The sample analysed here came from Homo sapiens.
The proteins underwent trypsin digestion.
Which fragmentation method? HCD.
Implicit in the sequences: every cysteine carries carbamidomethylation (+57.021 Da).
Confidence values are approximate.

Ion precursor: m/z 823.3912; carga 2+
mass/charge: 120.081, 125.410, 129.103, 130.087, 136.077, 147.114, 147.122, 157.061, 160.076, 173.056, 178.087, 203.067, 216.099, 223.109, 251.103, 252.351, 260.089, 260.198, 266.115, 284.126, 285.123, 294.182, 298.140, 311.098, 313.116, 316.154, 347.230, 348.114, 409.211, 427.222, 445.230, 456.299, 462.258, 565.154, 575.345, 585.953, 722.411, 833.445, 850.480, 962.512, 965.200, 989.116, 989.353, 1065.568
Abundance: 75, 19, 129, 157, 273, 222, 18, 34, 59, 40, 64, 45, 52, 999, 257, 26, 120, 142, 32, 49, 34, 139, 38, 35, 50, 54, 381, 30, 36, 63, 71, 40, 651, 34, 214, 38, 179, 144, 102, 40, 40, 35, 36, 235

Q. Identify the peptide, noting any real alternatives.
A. SYSDGASQQFLN(deam)SIK - 99%

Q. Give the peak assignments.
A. 223.109 [a2] | 462.258 [y4] | 347.230 [y3] | 136.077 [Y immonium] | 251.103 [b2] | 1065.568 [y9] | 147.114 [y1] | 575.345 [y5] | 722.411 [y6] | 130.087 [y1-17] | 833.445 [y7-17] | 260.198 [y2] | 129.103 [y1-18] | 260.089 [internal SDG] | 850.480 [y7] | 120.081 [F immonium] | 445.230 [y4-17] | 316.154 [internal LN(deam)S] | 216.099 [internal SQ] | 203.067 [internal SD] | 173.056 [internal DG] | 298.140 [internal LN(deam)S-18]

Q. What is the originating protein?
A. UBX domain-containing protein 2A (UBXN2A, P68543), residues 80 to 94.

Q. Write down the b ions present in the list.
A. b2.